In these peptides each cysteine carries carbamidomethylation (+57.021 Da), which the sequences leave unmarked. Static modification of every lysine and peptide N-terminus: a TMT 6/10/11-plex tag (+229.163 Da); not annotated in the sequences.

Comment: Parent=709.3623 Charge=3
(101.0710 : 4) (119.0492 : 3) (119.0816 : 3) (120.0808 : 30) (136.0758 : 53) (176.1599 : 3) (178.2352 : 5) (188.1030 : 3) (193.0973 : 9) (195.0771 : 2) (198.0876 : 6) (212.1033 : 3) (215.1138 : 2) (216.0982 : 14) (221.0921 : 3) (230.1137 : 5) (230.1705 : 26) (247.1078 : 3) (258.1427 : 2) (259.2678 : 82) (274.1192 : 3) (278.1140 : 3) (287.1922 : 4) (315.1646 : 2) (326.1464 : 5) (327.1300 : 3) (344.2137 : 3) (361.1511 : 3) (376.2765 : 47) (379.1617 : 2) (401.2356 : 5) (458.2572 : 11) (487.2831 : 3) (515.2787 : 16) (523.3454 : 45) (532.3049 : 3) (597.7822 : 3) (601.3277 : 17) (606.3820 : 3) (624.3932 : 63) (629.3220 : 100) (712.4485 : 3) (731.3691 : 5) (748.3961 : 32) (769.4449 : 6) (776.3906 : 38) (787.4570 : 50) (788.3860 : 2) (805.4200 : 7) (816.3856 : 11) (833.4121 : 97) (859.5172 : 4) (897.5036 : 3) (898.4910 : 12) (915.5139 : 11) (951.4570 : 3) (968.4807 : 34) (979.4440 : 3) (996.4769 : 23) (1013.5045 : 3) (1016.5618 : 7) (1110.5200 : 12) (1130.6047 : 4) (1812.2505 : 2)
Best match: GGGGGNFGYNTQYTFK [very high, 99%]
Calculated monoisotopic mass: 2125.0634 Da
Bonds covered: 15 of 15
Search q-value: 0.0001
Order taken from the database: none
Ion assignments:
(101.0710 : 4)[immonium Q] (119.0492 : 3)[?] (119.0816 : 3)[?] (120.0808 : 30)[immonium F] (136.0758 : 53)[immonium Y] (176.1599 : 3)[?] (178.2352 : 5)[?] (188.1030 : 3)[internal NT-CO] (193.0973 : 9)[internal GY-CO] (195.0771 : 2)[?] (198.0876 : 6)[internal NT-H2O] (212.1033 : 3)[internal TQ-H2O] (215.1138 : 2)[?] (216.0982 : 14)[internal NT] (221.0921 : 3)[internal GY] (230.1137 : 5)[internal TQ] (230.1705 : 26)[tag ion] (247.1078 : 3)[?] (258.1427 : 2)[?] (259.2678 : 82)[?] (274.1192 : 3)[?] (278.1140 : 3)[internal YN] (287.1922 : 4)[b1] (315.1646 : 2)[?] (326.1464 : 5)[?] (327.1300 : 3)[?] (344.2137 : 3)[b2] (361.1511 : 3)[internal YNT-H2O] (376.2765 : 47)[y1] (379.1617 : 2)[internal YNT] (401.2356 : 5)[b3] (458.2572 : 11)[b4] (487.2831 : 3)[a5] (515.2787 : 16)[b5] (523.3454 : 45)[y2] (532.3049 : 3)[?] (597.7822 : 3)[?] (601.3277 : 17)[a6] (606.3820 : 3)[y3-H2O] (624.3932 : 63)[y3] (629.3220 : 100)[b6] (712.4485 : 3)[?] (731.3691 : 5)[?] (748.3961 : 32)[a7] (769.4449 : 6)[y4-H2O] (776.3906 : 38)[b7] (787.4570 : 50)[y4] (788.3860 : 2)[?] (805.4200 : 7)[a8] (816.3856 : 11)[b8-NH3] (833.4121 : 97)[b8] (859.5172 : 4)[?] (897.5036 : 3)[y5-H2O] (898.4910 : 12)[y5-NH3] (915.5139 : 11)[y5] (951.4570 : 3)[?] (968.4807 : 34)[a9] (979.4440 : 3)[b9-NH3] (996.4769 : 23)[b9] (1013.5045 : 3)[?] (1016.5618 : 7)[y6] (1110.5200 : 12)[b10] (1130.6047 : 4)[y7] (1812.2505 : 2)[?]

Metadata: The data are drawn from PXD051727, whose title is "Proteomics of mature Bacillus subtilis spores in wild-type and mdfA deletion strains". This sample is of Bacillus subtilis PY79 origin. Sample details: strain: PY79; material: mature spores; extract: high pH reversed-phase peptide fraction; fraction: 5. Proteolytic enzyme: trypsin. Which instrument? Orbitrap Fusion.